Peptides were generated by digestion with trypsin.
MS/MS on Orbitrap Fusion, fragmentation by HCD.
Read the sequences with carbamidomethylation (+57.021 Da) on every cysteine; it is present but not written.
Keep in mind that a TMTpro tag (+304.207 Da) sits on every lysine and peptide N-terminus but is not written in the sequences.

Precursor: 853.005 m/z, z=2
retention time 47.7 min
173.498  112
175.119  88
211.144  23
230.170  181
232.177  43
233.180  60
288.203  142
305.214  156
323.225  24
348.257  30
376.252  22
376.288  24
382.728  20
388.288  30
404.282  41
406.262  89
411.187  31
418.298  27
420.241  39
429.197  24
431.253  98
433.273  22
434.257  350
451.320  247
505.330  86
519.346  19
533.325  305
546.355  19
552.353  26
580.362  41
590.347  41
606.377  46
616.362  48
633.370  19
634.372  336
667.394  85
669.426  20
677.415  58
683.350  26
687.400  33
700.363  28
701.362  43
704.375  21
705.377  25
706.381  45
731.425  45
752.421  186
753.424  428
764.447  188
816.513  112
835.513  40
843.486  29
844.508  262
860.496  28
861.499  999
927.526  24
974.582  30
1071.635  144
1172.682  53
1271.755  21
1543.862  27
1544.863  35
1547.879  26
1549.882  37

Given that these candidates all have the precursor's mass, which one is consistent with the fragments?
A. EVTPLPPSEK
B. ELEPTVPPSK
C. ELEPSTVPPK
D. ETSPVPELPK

A: EVTPLPPSEK. Matching the b and y ions to the spectrum gives 15 for A, 3 for B, 3 for C and 3 for D.

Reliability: near certain, 99%
Peaks accounted for: internal-PL 211.144, cleaved tag 305.214, a1 406.262, internal-PPSE 411.187, y5 2+ 431.253, b1 434.257, y1 451.320, a2 505.330, b2 533.325, y2 580.362, a3 606.377, b3-H2O 616.362, b3 634.372, y3 667.394, b4 731.425, y4 764.447, a5 816.513, y5-H2O 843.486, b5 844.508, y5 861.499, y6 974.582, y7 1071.635, y8 1172.682, y9 1271.755